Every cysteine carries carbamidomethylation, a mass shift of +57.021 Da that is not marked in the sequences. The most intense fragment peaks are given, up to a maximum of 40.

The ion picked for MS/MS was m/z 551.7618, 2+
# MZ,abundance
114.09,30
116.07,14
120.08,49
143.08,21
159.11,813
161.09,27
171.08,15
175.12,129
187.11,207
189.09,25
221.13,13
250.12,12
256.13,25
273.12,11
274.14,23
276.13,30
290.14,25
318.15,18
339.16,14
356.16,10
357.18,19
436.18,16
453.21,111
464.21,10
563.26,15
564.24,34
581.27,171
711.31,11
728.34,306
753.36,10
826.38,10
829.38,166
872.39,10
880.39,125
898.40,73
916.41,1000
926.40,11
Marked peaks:
| m/z | ion |
|---|---|
| 120.08 | immonium F |
| 159.11 | a2 |
| 161.09 | int ST-CO |
| 171.08 | int ST-H2O |
| 175.12 | y1 |
| 187.11 | b2 |
| 189.09 | int ST |
| 256.13 | b3-H2O |
| 273.12 | y2-NH3 |
| 274.14 | b3 |
| 276.13 | int FQ |
| 290.14 | y2 |
| 356.16 | y5-NH3(2+) |
| 357.18 | b4-H2O |
| 436.18 | y3-NH3 |
| 453.21 | y3 |
| 464.21 | int STFQ |
| 563.26 | y4-H2O |
| 564.24 | y4-NH3 |
| 581.27 | y4 |
| 711.31 | y5-NH3 |
| 728.34 | y5 |
| 829.38 | y6 |
| 898.40 | y7-H2O |
| 916.41 | y7 |
Candidate peptides:
- SVSTFQYDR (prob. 0.99)
PTMs: none
Theoretical neutral mass: 1101.5091 Da
Explained intensity: 92%
Backbone bonds with an ion: 7 of 8
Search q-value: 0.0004
Residues the ladder does not order: S1-V2

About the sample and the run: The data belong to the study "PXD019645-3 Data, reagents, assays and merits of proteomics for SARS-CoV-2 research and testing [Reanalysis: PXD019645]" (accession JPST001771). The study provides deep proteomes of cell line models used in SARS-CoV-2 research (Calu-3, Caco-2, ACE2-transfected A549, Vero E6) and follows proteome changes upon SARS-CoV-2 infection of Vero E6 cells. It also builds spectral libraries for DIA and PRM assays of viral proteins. Conditions of this sample: material: cells. The digest was prepared with trypsin. Measurements were performed with Orbitrap Fusion Lumos as the instrument.